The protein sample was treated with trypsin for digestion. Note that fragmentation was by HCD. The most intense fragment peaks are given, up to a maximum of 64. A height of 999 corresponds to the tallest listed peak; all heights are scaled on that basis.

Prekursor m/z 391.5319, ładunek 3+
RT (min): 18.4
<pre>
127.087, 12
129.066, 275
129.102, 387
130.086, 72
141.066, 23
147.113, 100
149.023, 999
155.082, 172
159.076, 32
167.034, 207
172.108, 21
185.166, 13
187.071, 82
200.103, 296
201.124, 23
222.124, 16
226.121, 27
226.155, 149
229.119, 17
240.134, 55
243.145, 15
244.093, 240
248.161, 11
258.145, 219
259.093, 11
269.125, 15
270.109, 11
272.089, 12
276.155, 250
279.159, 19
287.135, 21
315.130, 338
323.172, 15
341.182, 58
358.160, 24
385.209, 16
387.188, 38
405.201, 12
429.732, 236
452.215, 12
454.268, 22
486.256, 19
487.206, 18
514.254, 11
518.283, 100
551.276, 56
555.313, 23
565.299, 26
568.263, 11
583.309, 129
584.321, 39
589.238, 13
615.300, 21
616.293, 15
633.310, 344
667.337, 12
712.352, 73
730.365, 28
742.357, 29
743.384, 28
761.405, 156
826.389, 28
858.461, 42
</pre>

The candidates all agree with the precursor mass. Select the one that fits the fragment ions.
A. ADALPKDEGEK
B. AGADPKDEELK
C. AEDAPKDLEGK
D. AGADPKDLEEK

D
Tally of matched b and y ions: 4 for A, 10 for B, 2 for C and 12 for D.

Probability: 99%
Fragment annotation:
ion	m/z
b(2)	129.066
y(1)-H2O	129.102
y(1)-NH3	130.086
y(1)	147.113
int(AD-CO)	159.076
a(3)	172.108
int(AD)	187.071
b(3)	200.103
int(DL-CO)	201.124
int(PK)	226.155
int(DL)	229.119
int(GAD)	244.093
y(2)-H2O	258.145
int(EE)	259.093
y(2)	276.155
a(4)	287.135
b(4)	315.130
int(DPK)	341.182
int(DLE)	358.160
y(3)-H2O	387.188
y(3)	405.201
y(7)++	429.732
int(PKDL)	454.268
int(KDLE)	486.256
int(DLEE)	487.206
y(9)-NH3++	514.254
y(4)	518.283
y(10)++	551.276
int(PKDLE)	583.309
y(5)-H2O	615.300
y(5)	633.310
int(PKDLEE)	712.352
y(6)	761.405
y(7)	858.461